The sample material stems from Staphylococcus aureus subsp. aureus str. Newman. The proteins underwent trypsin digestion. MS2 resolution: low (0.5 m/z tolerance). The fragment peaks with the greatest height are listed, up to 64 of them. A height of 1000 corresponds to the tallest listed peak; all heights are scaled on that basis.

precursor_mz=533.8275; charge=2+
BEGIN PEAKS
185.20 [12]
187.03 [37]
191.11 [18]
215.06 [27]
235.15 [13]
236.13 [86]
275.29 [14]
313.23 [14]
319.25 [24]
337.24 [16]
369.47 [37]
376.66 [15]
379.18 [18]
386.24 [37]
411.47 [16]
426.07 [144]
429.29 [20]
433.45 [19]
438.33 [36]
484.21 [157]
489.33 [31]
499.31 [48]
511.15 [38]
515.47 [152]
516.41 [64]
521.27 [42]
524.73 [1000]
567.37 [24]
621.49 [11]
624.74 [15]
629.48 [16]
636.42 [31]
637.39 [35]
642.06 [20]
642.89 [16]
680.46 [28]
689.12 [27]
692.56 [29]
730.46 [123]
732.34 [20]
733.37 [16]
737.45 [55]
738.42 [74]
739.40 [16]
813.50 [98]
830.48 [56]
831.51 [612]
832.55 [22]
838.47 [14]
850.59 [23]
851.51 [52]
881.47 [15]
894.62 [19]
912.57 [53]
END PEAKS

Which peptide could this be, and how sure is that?
VK[Label:13C(6)15N(2)]TYEAIVK[Label:13C(6)15N(2)] - 0.99

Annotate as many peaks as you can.
236.13 b2 | 319.25 b3-H2O | 438.33 y4 | 484.21 y8^2 | 524.73 prec-H2O^2 | 567.37 y5 | 730.46 y6 | 813.50 b7 | 831.51 y7 | 832.55 y7 M+1 | 912.57 b8

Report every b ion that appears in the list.
b2, b7 and b8.

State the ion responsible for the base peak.
The ion prec-H2O^2 accounts for m/z 524.73: the whole peptide after loss of water.

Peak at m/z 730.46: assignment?
Peak m/z 730.46 -> y6: the last 6 residues (YEAIVK), charge 1+.

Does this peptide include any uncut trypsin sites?
There are none.